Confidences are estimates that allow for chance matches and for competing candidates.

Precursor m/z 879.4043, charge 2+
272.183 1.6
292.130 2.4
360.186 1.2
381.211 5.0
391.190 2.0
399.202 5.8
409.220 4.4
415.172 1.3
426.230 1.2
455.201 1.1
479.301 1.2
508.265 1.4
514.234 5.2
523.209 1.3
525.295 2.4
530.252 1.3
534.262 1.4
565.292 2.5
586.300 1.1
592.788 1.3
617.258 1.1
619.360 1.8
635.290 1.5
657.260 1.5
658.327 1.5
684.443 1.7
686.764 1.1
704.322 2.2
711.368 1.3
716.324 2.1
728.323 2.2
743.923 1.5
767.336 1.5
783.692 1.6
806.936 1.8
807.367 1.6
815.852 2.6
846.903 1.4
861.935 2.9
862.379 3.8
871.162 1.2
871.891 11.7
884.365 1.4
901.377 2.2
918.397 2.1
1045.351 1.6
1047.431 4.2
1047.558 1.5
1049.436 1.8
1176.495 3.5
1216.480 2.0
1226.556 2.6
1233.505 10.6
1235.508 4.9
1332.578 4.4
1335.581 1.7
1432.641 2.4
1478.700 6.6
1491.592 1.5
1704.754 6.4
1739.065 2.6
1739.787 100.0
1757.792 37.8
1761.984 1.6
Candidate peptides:
  QPTVVGEEW[Trp->Kynurenin]VDDHSR - high
Modified residues: oxidation to kynurenine on W9 | Elemental formula: C74H112N22O28 | Mass error: -4.3 ppm | Explained intensity: 32% | From protein: Cornulin (CRNN, Q9UBG3) | Residues: 434-448 | Species: Homo sapiens | Neutral mass: 1756.794 Da
Marked peaks: 399.202 = y3 | 426.230 = b4 | 508.265 = b5-NH3 | 514.234 = y4 | 525.295 = b5 | 565.292 = b6-NH3 | 617.258 = y10++ | 711.368 = b7 | 716.324 = y12++ | 728.323 = y6 | 901.377 = y7-NH3 | 918.397 = y7 | 1047.431 = y8 | 1176.495 = y9 | 1216.480 = y10-NH3 | 1226.556 = b11-H2O | 1233.505 = y10 | 1332.578 = y11 | 1757.792 = prec

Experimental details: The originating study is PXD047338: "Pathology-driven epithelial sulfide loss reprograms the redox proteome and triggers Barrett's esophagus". The sample was obtained from Homo sapiens. Sample conditions: material: esophageal biopsy. Enzyme: trypsin. The instrument was timsTOF Pro 2.